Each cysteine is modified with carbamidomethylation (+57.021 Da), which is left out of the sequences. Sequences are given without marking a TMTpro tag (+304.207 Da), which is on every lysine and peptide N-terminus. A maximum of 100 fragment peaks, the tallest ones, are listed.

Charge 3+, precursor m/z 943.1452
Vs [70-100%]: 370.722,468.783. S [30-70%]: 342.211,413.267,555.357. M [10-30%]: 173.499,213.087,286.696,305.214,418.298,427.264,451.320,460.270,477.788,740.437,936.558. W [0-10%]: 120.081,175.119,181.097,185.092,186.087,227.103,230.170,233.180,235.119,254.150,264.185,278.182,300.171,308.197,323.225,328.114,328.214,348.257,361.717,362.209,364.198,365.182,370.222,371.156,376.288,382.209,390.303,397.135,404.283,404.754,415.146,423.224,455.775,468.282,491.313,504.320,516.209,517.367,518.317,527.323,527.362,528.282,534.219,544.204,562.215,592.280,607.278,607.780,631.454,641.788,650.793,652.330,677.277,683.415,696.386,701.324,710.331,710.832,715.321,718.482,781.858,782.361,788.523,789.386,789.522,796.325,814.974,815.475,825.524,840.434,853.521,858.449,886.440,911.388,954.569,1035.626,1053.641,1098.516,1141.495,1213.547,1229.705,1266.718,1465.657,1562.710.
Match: LHQGITVPDPPLDTQPHPDDSFP [99%]
Mods: only the fixed ones
Chemical formula: C121[13C]7H192N30[15N]2O40
Theoretical neutral mass: 2826.4149 Da
Mass error: -0.4 ppm
Bonds covered: 11 of 22
From protein: Protein Aster-A (Gramd1a, Q3KR56)
Residues whose order the peaks leave open: P8-D9, P11-Q15, P16-H17, P18-P23
Peak identities: 120.081 imm F, 185.092 internal PD-CO, 186.087 internal QG, 213.087 internal PD, 235.119 internal PH, 278.182 b2^2, 305.214 tag ion, 308.197 internal PPL, 328.114 internal PDD, 342.211 b3^2, 361.717 b4-H2O^2, 362.209 b4-NH3^2, 370.722 b4^2, 390.303 a1, 415.146 internal PDDS, 418.298 b1, 423.224 internal DPPL, 427.264 b5^2, 468.783 b6-H2O^2, 477.788 b6^2, 518.317 b7-H2O^2, 527.323 b7^2, 527.362 a2, 555.357 b2, 562.215 y5-H2O, 652.330 internal PPLDTQ, 677.277 y6, 683.415 b3, 740.437 b4, 781.858 y14^2, 782.361 y14^2+i, 796.325 y7-H2O, 825.524 a5, 853.521 b5, 911.388 y8, 936.558 b6-H2O, 954.569 b6, 1035.626 b7-H2O, 1053.641 b7, 1465.657 y13, 1562.710 y14

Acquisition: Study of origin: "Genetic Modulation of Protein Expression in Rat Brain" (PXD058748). The sample was sourced from Rattus norvegicus. Sample details: material: whole brain. Proteolysis: trypsin. Tandem mass spectra were obtained on Orbitrap Fusion by means of HCD fragmentation.